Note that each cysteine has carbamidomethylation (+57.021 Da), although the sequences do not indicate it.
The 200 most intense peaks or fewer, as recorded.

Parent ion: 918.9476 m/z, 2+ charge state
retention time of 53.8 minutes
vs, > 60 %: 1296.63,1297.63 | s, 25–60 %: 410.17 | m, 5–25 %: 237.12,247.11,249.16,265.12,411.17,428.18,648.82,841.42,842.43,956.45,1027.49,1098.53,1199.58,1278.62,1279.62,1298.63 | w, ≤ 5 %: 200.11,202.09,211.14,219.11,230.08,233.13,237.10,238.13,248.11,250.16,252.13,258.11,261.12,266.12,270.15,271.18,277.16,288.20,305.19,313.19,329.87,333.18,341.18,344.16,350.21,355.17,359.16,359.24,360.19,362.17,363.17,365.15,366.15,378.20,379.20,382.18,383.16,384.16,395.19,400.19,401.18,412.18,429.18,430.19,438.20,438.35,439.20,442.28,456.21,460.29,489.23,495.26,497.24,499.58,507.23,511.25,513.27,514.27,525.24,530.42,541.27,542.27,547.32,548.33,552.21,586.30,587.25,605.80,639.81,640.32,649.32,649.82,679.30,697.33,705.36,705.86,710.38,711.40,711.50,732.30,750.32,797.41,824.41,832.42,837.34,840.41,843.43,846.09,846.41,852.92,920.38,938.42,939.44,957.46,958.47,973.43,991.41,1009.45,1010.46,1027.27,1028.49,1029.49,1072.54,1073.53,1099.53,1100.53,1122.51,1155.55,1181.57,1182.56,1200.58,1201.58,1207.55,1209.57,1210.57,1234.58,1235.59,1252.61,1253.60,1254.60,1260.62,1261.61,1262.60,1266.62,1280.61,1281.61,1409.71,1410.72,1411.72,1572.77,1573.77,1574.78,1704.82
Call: YTYIPTAADMYSTALR 99%
Chemical formula: C83H125N19O26S; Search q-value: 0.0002; Measured neutral mass: 1835.881 Da
Fragment matches:
m/z 211.14: internal-IP
m/z 237.12: a(2)
m/z 238.13: a(2) isotope
m/z 247.11: b(2)-H2O
m/z 248.11: b(2)-H2O isotope
m/z 249.16: internal-YI-CO
m/z 250.16: internal-YI-CO isotope
m/z 252.13: internal-PTA-H2O
m/z 258.11: internal-AAD
m/z 265.12: b(2)
m/z 266.12: b(2) isotope
m/z 270.15: internal-PTA
m/z 271.18: y(2)-NH3
m/z 277.16: internal-YI
m/z 288.20: y(2)
m/z 341.18: internal-PTAA
m/z 359.16: internal-TAAD
m/z 359.24: y(3)
m/z 360.19: internal-TYI-H2O
m/z 378.20: internal-TYI
m/z 379.20: internal-TYI isotope
m/z 400.19: a(3)
m/z 410.17: b(3)-H2O
m/z 411.17: b(3)-H2O isotope
m/z 412.18: b(3)-H2O 2nd isotope
m/z 428.18: b(3)
m/z 429.18: b(3) isotope
m/z 430.19: b(3) 2nd isotope
m/z 442.28: y(4)-H2O
m/z 456.21: internal-PTAAD
m/z 460.29: y(4)
m/z 513.27: a(4)
m/z 514.27: a(4) isotope
m/z 541.27: b(4)
m/z 542.27: b(4) isotope
m/z 547.32: y(5)
m/z 548.33: y(5) isotope
m/z 587.25: internal-PTAADM
m/z 639.81: y(12)-H2O^2
m/z 640.32: y(12)-H2O^2 isotope
m/z 648.82: y(12)^2
m/z 649.32: y(12)^2 isotope
m/z 649.82: y(12)^2 2nd isotope
m/z 705.36: y(13)^2
m/z 710.38: y(6)
m/z 841.42: y(7)
m/z 842.43: y(7) isotope
m/z 843.43: y(7) 2nd isotope
m/z 956.45: y(8)
m/z 957.46: y(8) isotope
m/z 1027.49: y(9)
m/z 1028.49: y(9) isotope
m/z 1029.49: y(9) 2nd isotope
m/z 1098.53: y(10)
m/z 1099.53: y(10) isotope
m/z 1100.53: y(10) 2nd isotope
m/z 1181.57: y(11)-H2O
m/z 1182.56: y(11)-H2O isotope
m/z 1199.58: y(11)
m/z 1200.58: y(11) isotope
m/z 1201.58: y(11) 2nd isotope
m/z 1278.62: y(12)-H2O
m/z 1279.62: y(12)-H2O isotope
m/z 1280.61: y(12)-H2O 2nd isotope
m/z 1281.61: y(12)-H2O 3rd isotope
m/z 1296.63: y(12)
m/z 1297.63: y(12) isotope
m/z 1298.63: y(12) 2nd isotope
m/z 1409.71: y(13)
m/z 1410.72: y(13) isotope
m/z 1411.72: y(13) 2nd isotope
m/z 1572.77: y(14)
m/z 1573.77: y(14) isotope
m/z 1574.78: y(14) 2nd isotope

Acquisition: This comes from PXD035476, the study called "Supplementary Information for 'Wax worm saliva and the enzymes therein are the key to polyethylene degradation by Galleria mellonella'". The origin of the sample is Galleria mellonella. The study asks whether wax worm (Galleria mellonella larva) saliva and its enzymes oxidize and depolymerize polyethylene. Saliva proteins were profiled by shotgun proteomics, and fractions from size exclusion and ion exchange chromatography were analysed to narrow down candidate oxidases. Experimental condition: material: saliva; time: larva; medium: beeswax. The digesting enzyme was trypsin. The instrument in this experiment was Q Exactive HF.